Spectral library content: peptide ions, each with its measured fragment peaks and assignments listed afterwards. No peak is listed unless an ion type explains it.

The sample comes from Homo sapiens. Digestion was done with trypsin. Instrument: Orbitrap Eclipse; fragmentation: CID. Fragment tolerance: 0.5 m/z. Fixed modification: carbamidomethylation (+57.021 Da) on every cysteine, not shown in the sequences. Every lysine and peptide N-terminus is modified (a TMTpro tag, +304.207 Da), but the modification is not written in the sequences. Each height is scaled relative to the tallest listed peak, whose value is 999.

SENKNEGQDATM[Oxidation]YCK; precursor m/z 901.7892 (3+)
451.33 141 y1
611.29 157 y2
748.50 248 b8 2+
756.44 104 y3-H2O
774.34 202 y3
775.30 103 y3 isotope
805.91 999 b9 2+
841.54 379 b10 2+
965.53 174 b12 2+
1092.25 106 y13 2+
1093.44 273 y6
1094.51 115 y6 isotope
Chance of being right: 0.99